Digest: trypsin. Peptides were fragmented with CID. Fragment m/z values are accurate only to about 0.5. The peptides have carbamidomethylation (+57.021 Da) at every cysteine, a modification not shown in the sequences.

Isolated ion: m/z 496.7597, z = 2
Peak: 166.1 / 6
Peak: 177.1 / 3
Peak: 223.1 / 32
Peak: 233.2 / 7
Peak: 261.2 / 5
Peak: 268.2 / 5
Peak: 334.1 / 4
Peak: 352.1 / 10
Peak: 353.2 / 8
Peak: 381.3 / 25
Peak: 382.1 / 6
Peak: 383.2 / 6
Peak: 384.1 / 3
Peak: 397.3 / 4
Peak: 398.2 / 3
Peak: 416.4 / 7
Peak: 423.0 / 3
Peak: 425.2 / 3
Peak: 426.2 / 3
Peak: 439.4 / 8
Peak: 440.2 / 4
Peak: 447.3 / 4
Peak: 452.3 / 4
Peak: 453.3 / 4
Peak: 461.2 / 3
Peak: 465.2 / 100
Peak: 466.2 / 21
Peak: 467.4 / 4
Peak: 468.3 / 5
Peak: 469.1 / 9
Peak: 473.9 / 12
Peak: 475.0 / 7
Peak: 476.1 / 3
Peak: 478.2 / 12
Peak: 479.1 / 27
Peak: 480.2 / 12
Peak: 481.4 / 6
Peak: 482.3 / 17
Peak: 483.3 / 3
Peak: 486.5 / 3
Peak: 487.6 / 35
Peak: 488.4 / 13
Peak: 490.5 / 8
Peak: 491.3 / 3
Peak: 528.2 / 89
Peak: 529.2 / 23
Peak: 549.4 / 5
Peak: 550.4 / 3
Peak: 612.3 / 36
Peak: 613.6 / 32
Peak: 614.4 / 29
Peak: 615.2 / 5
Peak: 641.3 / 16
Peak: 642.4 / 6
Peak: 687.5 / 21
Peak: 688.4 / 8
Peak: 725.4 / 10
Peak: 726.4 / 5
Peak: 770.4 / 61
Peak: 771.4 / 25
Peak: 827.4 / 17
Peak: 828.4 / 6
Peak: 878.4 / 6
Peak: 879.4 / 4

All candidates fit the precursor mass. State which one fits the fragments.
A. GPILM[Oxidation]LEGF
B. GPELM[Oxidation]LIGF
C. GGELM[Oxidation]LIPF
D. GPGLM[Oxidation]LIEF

Final answer: A, GPILM[Oxidation]LEGF.

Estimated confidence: 99%
Identified fragments: 166.1 = y1, 223.1 = y2, 268.2 = b3, 334.1 = y3-18, 352.1 = y3, 381.3 = b4, 382.1 = b4 iso1, 447.3 = y4-18, 465.2 = y4, 466.2 = y4 iso1, 487.6 = p-18(2+), 528.2 = b5, 529.2 = b5 iso1, 612.3 = y5, 641.3 = b6, 642.4 = b6 iso1, 725.4 = y6, 726.4 = y6 iso1, 770.4 = b7, 771.4 = b7 iso1, 827.4 = b8, 828.4 = b8 iso1